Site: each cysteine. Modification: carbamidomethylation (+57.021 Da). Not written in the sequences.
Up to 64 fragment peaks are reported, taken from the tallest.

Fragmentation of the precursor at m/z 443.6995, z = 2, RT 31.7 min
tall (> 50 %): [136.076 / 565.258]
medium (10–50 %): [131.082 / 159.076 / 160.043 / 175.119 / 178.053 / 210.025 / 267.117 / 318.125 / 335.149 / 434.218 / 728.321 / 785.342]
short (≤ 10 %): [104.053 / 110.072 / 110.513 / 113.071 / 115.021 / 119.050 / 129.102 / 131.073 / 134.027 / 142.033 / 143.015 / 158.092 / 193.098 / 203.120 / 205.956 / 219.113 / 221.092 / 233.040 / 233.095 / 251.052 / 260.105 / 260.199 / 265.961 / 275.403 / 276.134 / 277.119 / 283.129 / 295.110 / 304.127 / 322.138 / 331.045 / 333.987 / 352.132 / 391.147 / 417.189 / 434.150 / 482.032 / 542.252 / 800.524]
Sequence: TGYMVCR [99%]
PTMs: only the fixed ones
Cleavages seen: 6 of 6
Precursor neutral mass: 885.384 Da
Residues whose order the peaks leave open: none
Fragment matches:
104.053,imm. M
131.082,a2
136.076,imm. Y
158.092,y1-17
159.076,b2
175.119,y1
193.098,internal GY-28
221.092,internal GY
260.105,internal VC
267.117,internal YM-28
283.129,y4(2+)
295.110,internal YM
304.127,b3-18
318.125,y2-17
322.138,b3
335.149,y2
352.132,internal GYM
391.147,internal MVC
417.189,y3-17
434.218,y3
565.258,y4
728.321,y5
785.342,y6

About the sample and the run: The peptides result from digestion with trypsin. For these measurements the instrument was Q Exactive and fragmentation was done by HCD.